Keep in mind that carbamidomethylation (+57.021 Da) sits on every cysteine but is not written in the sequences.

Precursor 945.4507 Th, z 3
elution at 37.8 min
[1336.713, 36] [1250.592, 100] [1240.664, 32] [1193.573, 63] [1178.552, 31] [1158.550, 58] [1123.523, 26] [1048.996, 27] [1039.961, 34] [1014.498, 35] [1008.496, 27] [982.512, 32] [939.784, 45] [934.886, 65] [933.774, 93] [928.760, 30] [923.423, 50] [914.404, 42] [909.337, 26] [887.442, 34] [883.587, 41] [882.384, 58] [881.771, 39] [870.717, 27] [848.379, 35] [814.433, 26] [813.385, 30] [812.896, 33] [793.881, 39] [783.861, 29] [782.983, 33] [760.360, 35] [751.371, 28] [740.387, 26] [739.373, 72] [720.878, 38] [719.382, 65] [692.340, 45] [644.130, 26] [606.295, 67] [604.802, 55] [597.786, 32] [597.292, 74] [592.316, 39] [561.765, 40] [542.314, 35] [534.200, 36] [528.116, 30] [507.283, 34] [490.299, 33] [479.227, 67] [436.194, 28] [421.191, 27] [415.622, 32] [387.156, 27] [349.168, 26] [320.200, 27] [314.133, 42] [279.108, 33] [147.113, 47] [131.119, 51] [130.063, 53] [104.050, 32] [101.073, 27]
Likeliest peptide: (carb)-HTGPGILSMANAGPNTNGSQFFICTAK (prob. 30%) or another sequence or form (prob. 70%)
Assigned peaks: 104.050 imm(M) | 147.113 y1 | 421.191 int(FIC) | 436.194 b4 | 479.227 y4 | 561.765 b11 2+ | 592.316 y5 | 597.292 b12 2+ | 606.295 b6 | 719.382 b7 | 739.373 y6 | 783.861 y14-H2O 2+ | 848.379 y16-NH3 2+ | 939.784 p-NH3 3+ | 1008.496 b10 | 1014.498 y8 | 1039.961 b21-NH3 2+ | 1158.550 y10 | 1178.552 b23 2+ | 1193.573 b12 | 1250.592 b13

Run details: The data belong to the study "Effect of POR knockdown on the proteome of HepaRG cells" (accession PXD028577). Derived from Homo sapiens. Sample details: strain: HepaRG; material: differentiated HepaRG cells. Digestion was done with trypsin. Analysis was carried out on 6550 iFunnel Q-TOF LC/MS.